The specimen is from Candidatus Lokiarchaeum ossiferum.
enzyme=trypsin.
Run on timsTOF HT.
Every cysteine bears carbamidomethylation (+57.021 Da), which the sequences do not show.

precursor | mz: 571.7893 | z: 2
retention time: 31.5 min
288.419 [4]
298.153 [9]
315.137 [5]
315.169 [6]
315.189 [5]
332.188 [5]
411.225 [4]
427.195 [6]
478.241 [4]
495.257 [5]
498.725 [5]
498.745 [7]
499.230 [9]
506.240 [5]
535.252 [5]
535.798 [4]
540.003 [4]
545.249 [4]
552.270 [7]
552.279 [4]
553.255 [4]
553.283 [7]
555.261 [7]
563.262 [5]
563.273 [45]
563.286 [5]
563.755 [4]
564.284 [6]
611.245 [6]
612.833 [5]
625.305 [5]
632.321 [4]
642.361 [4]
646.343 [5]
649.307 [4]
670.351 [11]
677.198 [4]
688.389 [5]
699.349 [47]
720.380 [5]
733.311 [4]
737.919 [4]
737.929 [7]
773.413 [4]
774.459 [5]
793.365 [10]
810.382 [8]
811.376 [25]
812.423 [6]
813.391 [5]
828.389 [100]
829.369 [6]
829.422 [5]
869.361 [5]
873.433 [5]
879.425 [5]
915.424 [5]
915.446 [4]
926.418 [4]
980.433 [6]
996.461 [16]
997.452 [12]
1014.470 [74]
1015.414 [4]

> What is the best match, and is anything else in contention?
KWEFGYNAK
Posterior probability: 99%

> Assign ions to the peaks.
332.188 (y3); 495.257 (y4); 552.279 (y5); 699.349 (y6); 828.389 (y7); 1014.470 (y8); 811.376 (b6); 996.461 (b8); 498.725 (b8^2); 315.169 (y3-NH3); 535.252 (y5-NH3); 810.382 (y7-H2O); 997.452 (y8-NH3); 499.230 (y8-NH3^2); 298.153 (b2-NH3); 427.195 (b3-NH3); 793.365 (b6-H2O); 563.273 (precursor-NH3^2)